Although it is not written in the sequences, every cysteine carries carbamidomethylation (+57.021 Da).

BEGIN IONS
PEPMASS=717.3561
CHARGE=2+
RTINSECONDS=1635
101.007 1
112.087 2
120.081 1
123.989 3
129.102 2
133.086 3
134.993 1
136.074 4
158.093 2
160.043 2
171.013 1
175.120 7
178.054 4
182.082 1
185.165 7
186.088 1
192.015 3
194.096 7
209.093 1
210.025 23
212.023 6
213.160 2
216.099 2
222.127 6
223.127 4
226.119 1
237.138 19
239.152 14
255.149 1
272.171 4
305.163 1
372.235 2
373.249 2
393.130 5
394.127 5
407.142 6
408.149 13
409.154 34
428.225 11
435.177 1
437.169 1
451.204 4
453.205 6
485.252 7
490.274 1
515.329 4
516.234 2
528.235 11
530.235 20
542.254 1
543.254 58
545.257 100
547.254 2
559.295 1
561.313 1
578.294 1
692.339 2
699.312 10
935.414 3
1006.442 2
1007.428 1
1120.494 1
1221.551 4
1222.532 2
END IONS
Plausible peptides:
  VITNANENYE[+14.0157]PR [about even]
Ions assigned:
- 175.12: y1
- 272.17: y2
- 578.29: y4
- 692.34: y5
- 935.41: y7
- 1006.44: y8
- 1120.49: y9
- 1221.55: y10
- 213.16: b2
- 158.09: y1-NH3
- 255.15: y2-NH3
- 185.17: a2
- 112.09: R-NH3 immonium
- 136.07: Y immonium

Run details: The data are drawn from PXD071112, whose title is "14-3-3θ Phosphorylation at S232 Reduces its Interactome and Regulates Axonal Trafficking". The biological material was derived from Mus musculus. The sample: material: cerebral cortex; genotype: Cre control; sex: female; time: 3 months of age; extract: anti-14-3-3θ immunoprecipitation. Peptides were produced with trypsin as the protease. Mass spectrometer LTQ Orbitrap Velos, fragmentation HCD.